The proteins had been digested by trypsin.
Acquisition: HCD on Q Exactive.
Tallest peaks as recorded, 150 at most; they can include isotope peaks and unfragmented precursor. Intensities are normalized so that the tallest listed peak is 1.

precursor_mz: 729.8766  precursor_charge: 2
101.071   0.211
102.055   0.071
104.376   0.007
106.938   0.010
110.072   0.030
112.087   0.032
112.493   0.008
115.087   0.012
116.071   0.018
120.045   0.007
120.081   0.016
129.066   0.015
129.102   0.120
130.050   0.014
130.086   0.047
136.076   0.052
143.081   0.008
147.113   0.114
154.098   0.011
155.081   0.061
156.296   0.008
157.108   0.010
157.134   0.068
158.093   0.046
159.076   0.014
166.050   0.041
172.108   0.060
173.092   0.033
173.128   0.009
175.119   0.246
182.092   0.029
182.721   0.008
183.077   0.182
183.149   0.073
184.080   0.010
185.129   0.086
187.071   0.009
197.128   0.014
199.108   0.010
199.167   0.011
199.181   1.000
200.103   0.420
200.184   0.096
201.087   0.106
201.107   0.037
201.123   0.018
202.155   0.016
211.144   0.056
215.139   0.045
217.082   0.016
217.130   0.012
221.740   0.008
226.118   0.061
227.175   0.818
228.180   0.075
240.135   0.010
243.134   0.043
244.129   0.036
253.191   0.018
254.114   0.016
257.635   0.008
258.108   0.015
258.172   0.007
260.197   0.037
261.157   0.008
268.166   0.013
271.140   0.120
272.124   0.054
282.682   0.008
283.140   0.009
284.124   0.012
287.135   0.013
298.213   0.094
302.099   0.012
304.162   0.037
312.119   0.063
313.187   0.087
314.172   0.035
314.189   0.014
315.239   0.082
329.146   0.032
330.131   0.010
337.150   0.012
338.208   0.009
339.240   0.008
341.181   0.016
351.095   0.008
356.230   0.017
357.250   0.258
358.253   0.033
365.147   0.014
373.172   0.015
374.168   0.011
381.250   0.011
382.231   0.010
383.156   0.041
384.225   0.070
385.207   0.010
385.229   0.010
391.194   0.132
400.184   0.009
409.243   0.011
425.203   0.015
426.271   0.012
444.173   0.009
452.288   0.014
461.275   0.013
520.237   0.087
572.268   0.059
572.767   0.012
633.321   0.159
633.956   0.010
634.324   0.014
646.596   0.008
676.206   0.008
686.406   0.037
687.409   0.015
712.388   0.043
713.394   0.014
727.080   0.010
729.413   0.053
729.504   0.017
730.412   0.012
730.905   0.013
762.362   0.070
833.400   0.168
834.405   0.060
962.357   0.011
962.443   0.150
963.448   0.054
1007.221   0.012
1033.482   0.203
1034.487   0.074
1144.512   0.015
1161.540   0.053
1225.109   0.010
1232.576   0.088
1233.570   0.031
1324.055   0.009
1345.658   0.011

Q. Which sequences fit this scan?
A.
1. ILAQAEAELESER	99%

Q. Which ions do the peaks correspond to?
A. y1 175.119 | y2 304.162 | y3 391.194 | y4 520.237 | y5 633.321 | y6 762.362 | y7 833.400 | y8 962.443 | y9 1033.482 | y10 1161.540 | y11 1232.576 | y12 1345.658 | b2 227.175 | b3 298.213 | b4 426.271 | y1-H2O 157.108 | y1-NH3 158.093 | y2-NH3 287.135 | y3-NH3 374.168 | y6-NH3^2 373.172 | y10-NH3 1144.512 | y10-H2O^2 572.268 | b4-NH3 409.243 | a2 199.181 | internal LA-CO 157.134 | internal AQ-CO 172.108 | internal AE-CO 173.092 | internal AE-H2O 183.077 | internal LA 185.129 | internal AQ 200.103 | internal AE 201.087 | internal EL-CO 215.139 | internal ES 217.082 | internal EL 243.134 | internal AEA-H2O 254.114 | internal AQA 271.140 | internal AEA 272.124 | internal EAE-H2O 312.119 | internal LAQ 313.187 | internal AEL 314.172 | internal QAE 329.146 | internal EAE 330.131 | internal LAQA 384.225 | internal AQAE 400.184 | immonium Q 101.071 | immonium E 102.055 | immonium R-NH3 112.087 | internal AE-H2O isotope 184.080 | a2 isotope 200.184 | internal AQ isotope 201.107 | b2 isotope 228.180 | internal LAQ isotope 314.189 | internal LAQA isotope 385.229 | y10-H2O^2 isotope 572.767 | y5 isotope 634.324 | y7 isotope 834.405 | y8 isotope 963.448 | y9 isotope 1034.487 | y11 isotope 1233.570

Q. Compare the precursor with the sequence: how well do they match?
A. We calculate m/z 729.8754, so the error is +1.7 ppm.

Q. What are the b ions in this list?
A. b2, b3 and b4.